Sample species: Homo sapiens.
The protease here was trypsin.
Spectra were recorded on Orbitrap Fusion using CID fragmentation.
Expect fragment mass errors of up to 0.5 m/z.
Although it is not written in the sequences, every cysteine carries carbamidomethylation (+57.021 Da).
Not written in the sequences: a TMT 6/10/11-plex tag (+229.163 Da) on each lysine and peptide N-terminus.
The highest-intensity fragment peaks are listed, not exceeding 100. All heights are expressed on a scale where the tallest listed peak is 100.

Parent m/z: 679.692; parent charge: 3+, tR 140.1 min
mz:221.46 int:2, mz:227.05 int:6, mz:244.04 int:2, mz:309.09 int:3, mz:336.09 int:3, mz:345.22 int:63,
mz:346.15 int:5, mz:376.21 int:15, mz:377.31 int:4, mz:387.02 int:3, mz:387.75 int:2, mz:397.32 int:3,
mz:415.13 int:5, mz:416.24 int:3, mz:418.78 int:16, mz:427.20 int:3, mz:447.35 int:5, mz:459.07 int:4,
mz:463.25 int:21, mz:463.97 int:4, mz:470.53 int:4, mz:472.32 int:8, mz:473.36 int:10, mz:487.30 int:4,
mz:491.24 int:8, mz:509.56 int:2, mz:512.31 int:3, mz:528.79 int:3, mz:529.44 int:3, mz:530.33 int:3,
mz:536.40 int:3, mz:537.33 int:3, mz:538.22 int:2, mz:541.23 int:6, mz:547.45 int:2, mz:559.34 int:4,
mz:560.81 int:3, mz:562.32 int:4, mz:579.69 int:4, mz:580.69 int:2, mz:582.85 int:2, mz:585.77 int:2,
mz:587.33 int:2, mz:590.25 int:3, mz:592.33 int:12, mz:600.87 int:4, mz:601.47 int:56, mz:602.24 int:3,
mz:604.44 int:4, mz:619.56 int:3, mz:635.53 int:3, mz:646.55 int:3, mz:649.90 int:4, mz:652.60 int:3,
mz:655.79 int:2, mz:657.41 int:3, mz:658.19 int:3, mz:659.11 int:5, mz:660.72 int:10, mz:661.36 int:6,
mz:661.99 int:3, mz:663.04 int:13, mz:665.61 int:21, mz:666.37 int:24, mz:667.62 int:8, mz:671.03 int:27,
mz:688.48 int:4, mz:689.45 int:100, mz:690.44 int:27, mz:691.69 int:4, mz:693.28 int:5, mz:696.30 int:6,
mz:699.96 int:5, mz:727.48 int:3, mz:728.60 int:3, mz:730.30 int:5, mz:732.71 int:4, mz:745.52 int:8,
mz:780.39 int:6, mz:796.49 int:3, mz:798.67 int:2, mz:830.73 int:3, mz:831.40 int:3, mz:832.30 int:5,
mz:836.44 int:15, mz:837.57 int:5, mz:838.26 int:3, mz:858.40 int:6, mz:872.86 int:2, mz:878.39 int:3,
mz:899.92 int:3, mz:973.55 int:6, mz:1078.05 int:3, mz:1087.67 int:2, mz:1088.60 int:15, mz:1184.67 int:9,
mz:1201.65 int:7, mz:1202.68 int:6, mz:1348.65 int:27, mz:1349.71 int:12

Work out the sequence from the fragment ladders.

The neutral mass calculated from the precursor m/z 679.692 and charge 3+ is 2036.054 Da.

y-ion series, C-terminus onward, starting at 19.018 (water plus a proton):
y1 376.21: +357.19 = K(+229.16)
y2 463.25: +87.04 = S
y3 592.33: +129.08 = E
y4 689.45: +97.12 = P
y5 836.44: +146.99 = perhaps F, or M(+15.99)
Last y ion to whole peptide (MH+): 1200.62 = a gap of unknown composition

b ions read from the N-terminal end; the starting point is a proton (1.007):
b2 472.32: +471.31 = maybe E + L/I, or N + Q, after taking off the terminal +229.16; order not shown
b3 559.34: +87.02 = S
b4 745.52: +186.18 = W
b6 973.55: +228.03 = maybe D + L/I, or E + V, or M + P, or N + N; order not shown
b7 1088.60: +115.05 = D
b8 1201.65: +113.05 = L/I
b9 1348.65: +147.00 = perhaps F, or M(+15.99)

So far the sequence reads <gap 471.31>SW<gap 228.03>DL<gap 147.00>PESK, with masses in place of the unread parts. L is written for L/I.

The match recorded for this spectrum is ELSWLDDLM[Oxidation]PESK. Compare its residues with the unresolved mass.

- [TMT6plex]-EL: calculated 471.290, observed 471.31
- LD: calculated 228.111, observed 228.03
- M[Oxidation]: calculated 147.035, observed 147.00
Whole peptide: calculated 2036.054 Da, measured 2036.054.

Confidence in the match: 0.99
Peak labels: 376.21 y1; 463.25 y2; 592.33 y3; 689.45 y4; 345.22 y4++; 836.44 y5; 418.78 y5++; 472.32 b2; 559.34 b3; 745.52 b4; 973.55 b6; 487.30 b6++; 1088.60 b7; 1201.65 b8; 601.47 b8++; 1348.65 b9; 377.31 y1 iso1; 690.44 y4 iso1; 837.57 y5 iso1; 1202.68 b8 iso1; 1349.71 b9 iso1